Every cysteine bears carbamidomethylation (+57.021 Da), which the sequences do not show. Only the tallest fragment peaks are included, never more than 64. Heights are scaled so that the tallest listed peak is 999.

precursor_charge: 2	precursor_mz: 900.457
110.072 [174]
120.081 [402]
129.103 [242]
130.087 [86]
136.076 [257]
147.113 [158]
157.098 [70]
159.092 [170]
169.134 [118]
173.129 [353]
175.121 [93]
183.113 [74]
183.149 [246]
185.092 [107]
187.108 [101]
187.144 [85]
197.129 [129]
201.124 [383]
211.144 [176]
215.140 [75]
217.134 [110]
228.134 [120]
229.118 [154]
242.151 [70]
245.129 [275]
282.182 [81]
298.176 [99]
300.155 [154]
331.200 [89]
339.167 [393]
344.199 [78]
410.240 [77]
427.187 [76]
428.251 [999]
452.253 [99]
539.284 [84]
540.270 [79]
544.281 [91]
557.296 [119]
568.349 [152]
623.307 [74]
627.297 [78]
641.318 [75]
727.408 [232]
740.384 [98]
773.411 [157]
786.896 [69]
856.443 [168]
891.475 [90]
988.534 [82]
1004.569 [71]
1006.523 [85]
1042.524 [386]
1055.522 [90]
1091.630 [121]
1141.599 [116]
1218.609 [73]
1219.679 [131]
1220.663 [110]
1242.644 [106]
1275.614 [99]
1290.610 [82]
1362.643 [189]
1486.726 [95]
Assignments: y1 +K (147.113) | y3 +PS (331.200) | y4 +P (428.251) | y5 +E (557.296) | y7 +GI (727.408) | y8 +E (856.443) | y9 +W (1042.524) | y10 +V (1141.599) | y11 +T (1242.644) | y13 +DE (1486.726) | b2 +SI (201.124) | y1-H2O (129.103) | y1-NH3 (130.087) | y4-H2O (410.240) | y5-H2O (539.284) | b2-H2O (183.113) | b5-H2O (540.270) | b6-H2O (641.318) | b7-H2O (740.384) | b9-H2O (1055.522) | a2 (173.129) | PS-CO internal (157.098) | PS internal (185.092) | ID internal (229.118) | EGI internal (300.155) | W immonium (159.092)
Plausible peptides: {"SIIDETVWEGIEPPSK": "99%"}
Modified residues: none; Chemical formula: C81H126N18O28; Calculated mass: 1798.8989 Da; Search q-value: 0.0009; Taxon: Saccharomyces cerevisiae; Measured neutral mass: 1798.899 Da; Cleavage: one end was not made by the enzyme; Order not shown by the fragments: S1-I2, D4-E5, G10-I11, P14-S15

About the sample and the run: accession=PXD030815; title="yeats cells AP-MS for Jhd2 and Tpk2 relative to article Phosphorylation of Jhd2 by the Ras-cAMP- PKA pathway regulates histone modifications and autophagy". Source species: Saccharomyces cerevisiae. Experimental condition: material: affinity-purified protein complexes from cell lysate; medium: YPD rich medium; time: grown to OD600 1.0; extract: anti-FLAG or IgG bead affinity purification, on-bead trypsin digest. Digestion protease: trypsin. The fragmentation method was HCD, and the measurements were made on Q Exactive HF.